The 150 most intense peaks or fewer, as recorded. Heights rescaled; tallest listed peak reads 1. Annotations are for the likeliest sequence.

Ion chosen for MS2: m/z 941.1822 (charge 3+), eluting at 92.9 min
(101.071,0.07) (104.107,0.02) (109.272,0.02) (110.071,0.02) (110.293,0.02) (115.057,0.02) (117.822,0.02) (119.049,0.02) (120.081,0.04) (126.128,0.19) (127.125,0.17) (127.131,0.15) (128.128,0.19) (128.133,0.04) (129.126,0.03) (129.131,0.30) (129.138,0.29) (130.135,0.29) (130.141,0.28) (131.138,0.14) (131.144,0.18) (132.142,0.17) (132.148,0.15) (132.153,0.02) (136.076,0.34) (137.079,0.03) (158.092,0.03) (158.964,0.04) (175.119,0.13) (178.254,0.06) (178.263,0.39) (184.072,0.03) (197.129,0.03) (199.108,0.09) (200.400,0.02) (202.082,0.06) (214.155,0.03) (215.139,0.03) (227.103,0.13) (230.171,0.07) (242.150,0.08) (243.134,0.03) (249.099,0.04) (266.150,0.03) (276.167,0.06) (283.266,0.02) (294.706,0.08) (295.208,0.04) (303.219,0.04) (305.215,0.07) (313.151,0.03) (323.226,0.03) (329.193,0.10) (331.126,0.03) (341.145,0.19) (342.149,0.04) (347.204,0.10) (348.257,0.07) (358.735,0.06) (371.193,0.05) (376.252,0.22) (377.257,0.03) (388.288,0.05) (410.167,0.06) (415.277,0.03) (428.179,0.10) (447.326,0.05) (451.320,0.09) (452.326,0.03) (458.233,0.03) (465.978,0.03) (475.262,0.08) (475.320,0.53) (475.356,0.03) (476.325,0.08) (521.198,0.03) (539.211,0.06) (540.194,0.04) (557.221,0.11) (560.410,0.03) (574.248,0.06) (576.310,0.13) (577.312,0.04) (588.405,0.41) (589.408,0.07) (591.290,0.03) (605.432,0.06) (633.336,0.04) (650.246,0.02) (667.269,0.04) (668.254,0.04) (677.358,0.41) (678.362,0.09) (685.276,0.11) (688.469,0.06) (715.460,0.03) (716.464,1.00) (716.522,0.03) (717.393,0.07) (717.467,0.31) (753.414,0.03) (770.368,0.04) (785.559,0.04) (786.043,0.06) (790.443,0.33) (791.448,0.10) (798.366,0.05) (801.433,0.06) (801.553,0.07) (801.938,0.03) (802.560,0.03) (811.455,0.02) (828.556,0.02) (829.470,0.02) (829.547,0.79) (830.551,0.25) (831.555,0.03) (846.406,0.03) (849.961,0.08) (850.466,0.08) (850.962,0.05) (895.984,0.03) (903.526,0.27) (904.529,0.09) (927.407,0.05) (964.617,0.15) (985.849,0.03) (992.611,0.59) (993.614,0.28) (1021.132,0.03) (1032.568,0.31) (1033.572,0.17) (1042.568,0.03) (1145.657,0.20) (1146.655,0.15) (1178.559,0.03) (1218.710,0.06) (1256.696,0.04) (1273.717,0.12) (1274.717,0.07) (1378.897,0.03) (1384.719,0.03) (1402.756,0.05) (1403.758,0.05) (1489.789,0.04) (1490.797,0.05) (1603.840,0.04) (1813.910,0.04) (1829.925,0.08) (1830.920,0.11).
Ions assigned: 175.119 [y1] | 276.167 [y2] | 347.204 [y3] | 475.262 [y4] | 576.310 [y5] | 677.358 [y6] | 790.443 [y7] | 903.526 [y8] | 1032.568 [y9] | 1145.657 [y10] | 1273.717 [y11] | 1402.756 [y12] | 1489.789 [y13] | 1603.840 [y14] | 1829.925 [y16] | 376.252 [b1] | 475.320 [b2] | 588.405 [b3] | 716.464 [b4] | 829.547 [b5] | 992.611 [b6] | 1218.710 [b8] | 158.092 [y1-17] | 329.193 [y3-18] | 458.233 [y4-17] | 1256.696 [y11-17] | 348.257 [a1] | 447.326 [a2] | 560.410 [a3] | 688.469 [a4] | 801.553 [a5] | 964.617 [a6] | 184.072 [internal-NS-18] | 197.129 [internal-IT-18] | 199.108 [internal-PE-28] | 202.082 [internal-NS] | 214.155 [internal-LQ-28] | 215.139 [internal-IT] | 227.103 [internal-PE] | 242.150 [internal-LQ] | 243.134 [internal-LE] | 331.126 [internal-ENS] | 341.145 [internal-PEN] | 371.193 [internal-EQL] | 428.179 [internal-PENS] | 557.221 [internal-PENSE] | 685.276 [internal-PENSEQ] | 101.071 [Q immonium] | 136.076 [Y immonium] | 305.215 [tag ion] | 126.128 [tag reporter] | 127.125 [tag reporter] | 127.131 [tag reporter] | 128.128 [tag reporter] | 128.133 [tag reporter] | 129.126 [tag reporter] | 129.131 [tag reporter] | 129.138 [tag reporter] | 130.135 [tag reporter] | 130.141 [tag reporter] | 131.138 [tag reporter] | 131.144 [tag reporter] | 132.142 [tag reporter] | 132.148 [tag reporter] | 132.153 [tag reporter] | 137.079 [Y immonium 13C] | 342.149 [internal-PEN 13C] | 377.257 [b1 13C] | 476.325 [b2 13C] | 577.312 [y5 13C] | 589.408 [b3 13C] | 678.362 [y6 13C] | 717.467 [b4 13C] | 791.448 [y7 13C] | 802.560 [a5 13C] | 830.551 [b5 13C] | 831.555 [b5 13C2] | 904.529 [y8 13C] | 993.614 [b6 13C] | 1033.572 [y9 13C] | 1146.655 [y10 13C] | 1274.717 [y11 13C] | 1403.758 [y12 13C] | 1490.797 [y13 13C] | 1830.920 [y16 13C]
First choice: (+304.21)-AVLQLYPENSEQLELITTQATR
Match confidence: 99%
Close rivals: none close
Chemical formula: C118[13C]7H206N30[15N]2O41 | Calculated mass: 2820.5194 Da | Precursor error: +1.9 ppm | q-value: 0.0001 | From protein: 18S rRNA (guanine-N(7))-methyltransferase (Bud23, Q9CY21)

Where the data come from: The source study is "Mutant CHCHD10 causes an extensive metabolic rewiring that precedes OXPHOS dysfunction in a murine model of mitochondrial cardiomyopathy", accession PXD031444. organism=Mus musculus. Protease: trypsin. Fragmentation by HCD; spectra measured on Orbitrap Fusion Lumos.